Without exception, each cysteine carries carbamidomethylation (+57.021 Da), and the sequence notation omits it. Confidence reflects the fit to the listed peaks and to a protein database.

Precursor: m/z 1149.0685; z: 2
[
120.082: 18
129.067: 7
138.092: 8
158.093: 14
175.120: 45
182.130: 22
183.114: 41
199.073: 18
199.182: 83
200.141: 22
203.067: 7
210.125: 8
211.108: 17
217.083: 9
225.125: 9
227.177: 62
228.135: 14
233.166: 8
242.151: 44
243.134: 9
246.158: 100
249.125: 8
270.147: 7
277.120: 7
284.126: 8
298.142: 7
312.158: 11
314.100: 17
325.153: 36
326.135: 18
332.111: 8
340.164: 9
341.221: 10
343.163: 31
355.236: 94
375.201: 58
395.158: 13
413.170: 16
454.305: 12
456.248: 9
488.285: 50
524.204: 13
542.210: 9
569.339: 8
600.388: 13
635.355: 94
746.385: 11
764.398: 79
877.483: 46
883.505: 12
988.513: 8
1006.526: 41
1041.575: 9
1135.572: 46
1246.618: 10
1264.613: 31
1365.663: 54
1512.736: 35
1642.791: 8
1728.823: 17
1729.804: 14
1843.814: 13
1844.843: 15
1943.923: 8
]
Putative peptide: LLQVDSEFTEEEIEFLEAR
Match probability: 99%
Also possible: nothing close
Mods: none; Formula: C102H157N23O37; Theoretical neutral mass: 2296.1111 Da; From protein: Glutathione hydrolase 7 (GGT7, Q9UJ14); Neutral mass: 2296.122 Da; Order taken from the database: S6-E7
Ion assignments:
[
120.082: 18 = immonium F
129.067: 7 = unknown
138.092: 8 = unknown
158.093: 14 = y1-NH3
175.120: 45 = y1
182.130: 22 = unknown
183.114: 41 = unknown
199.073: 18 = int. SE-H2O
199.182: 83 = a2
200.141: 22 = int. QV-CO
203.067: 7 = int. DS
210.125: 8 = unknown
211.108: 17 = unknown
217.083: 9 = int. SE
225.125: 9 = int. EI-H2O
227.177: 62 = b2
228.135: 14 = int. QV
233.166: 8 = unknown
242.151: 44 = int. LQ
243.134: 9 = int. EI
246.158: 100 = y2
249.125: 8 = int. FT
270.147: 7 = unknown
277.120: 7 = int. EF
284.126: 8 = unknown
298.142: 7 = unknown
312.158: 11 = unknown
314.100: 17 = int. DSE-H2O
325.153: 36 = unknown
326.135: 18 = unknown
332.111: 8 = int. DSE
340.164: 9 = unknown
341.221: 10 = int. LQV
343.163: 31 = int. QVD
355.236: 94 = b3
375.201: 58 = y3
395.158: 13 = unknown
413.170: 16 = unknown
454.305: 12 = b4
456.248: 9 = int. LQVD
488.285: 50 = y4
524.204: 13 = unknown
542.210: 9 = unknown
569.339: 8 = b5
600.388: 13 = unknown
635.355: 94 = y5
746.385: 11 = y6-H2O
764.398: 79 = y6
877.483: 46 = y7
883.505: 12 = unknown
988.513: 8 = y8-H2O
1006.526: 41 = y8
1041.575: 9 = unknown
1135.572: 46 = y9
1246.618: 10 = unknown
1264.613: 31 = y10
1365.663: 54 = y11
1512.736: 35 = y12
1642.791: 8 = unknown
1728.823: 17 = unknown
1729.804: 14 = unknown
1843.814: 13 = unknown
1844.843: 15 = unknown
1943.923: 8 = unknown
]

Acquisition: The biological source of the sample is Homo sapiens. Fragmentation | HCD.